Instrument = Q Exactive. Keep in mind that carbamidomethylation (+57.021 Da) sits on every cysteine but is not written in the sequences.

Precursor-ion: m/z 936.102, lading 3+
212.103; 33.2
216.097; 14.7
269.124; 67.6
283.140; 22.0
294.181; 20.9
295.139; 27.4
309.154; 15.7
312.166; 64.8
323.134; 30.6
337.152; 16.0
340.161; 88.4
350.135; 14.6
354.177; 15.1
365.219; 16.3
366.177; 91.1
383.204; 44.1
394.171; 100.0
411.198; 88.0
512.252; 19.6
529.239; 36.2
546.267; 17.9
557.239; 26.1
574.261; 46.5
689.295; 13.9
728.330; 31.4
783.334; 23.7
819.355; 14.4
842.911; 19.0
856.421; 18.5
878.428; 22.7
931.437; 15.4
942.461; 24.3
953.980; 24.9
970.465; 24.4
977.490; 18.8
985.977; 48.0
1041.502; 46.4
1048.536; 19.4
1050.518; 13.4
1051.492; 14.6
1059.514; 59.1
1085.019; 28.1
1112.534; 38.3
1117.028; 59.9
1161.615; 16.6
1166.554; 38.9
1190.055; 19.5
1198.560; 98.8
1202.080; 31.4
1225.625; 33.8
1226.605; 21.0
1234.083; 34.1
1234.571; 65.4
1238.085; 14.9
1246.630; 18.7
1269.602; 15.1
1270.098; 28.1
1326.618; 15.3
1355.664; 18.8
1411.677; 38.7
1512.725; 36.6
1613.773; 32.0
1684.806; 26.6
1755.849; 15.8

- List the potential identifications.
  GPNAAYDFSQAATTGELAANKSEM[Oxidation]AFK
Assignment confidence: near certain
Other candidates: -

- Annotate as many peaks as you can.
  212.103 = internal PN; 216.097 = internal SQ; 269.124 = b3; 283.140 = internal PNA; 294.181 = y2; 312.166 = a4; 323.134 = b4-NH3; 340.161 = b4; 350.135 = internal AYD; 354.177 = internal PNAA; 365.219 = y3; 383.204 = a5; 394.171 = b5-NH3; 411.198 = b5; 512.252 = y4; 546.267 = a6; 557.239 = b6-NH3; 574.261 = b6; 689.295 = b7; 728.330 = y6; 842.911 = y16(2+); 856.421 = y7; 878.428 = y17(2+); 942.461 = y18(2+); 953.980 = y19-CH4SO(2+); 970.465 = y8; 985.977 = y19(2+); 1041.502 = y9; 1048.536 = y10-CH4SO; 1050.518 = y20-H2O(2+); 1059.514 = y20(2+); 1085.019 = y21-CH4SO(2+); 1112.534 = y10; 1117.028 = y21(2+); 1161.615 = y11-CH4SO; 1166.554 = y22-CH4SO(2+); 1190.055 = y22-NH3(2+); 1198.560 = y22(2+); 1202.080 = y23-CH4SO(2+); 1225.625 = y11; 1234.083 = y23(2+); 1234.571 = y23(2+) iso1; 1269.602 = y24(2+); 1270.098 = y24(2+) iso1; 1326.618 = y25(2+); 1411.677 = y13; 1512.725 = y14; 1613.773 = y15; 1684.806 = y16; 1755.849 = y17

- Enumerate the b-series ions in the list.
  b3, b4, b5, b6 and b7.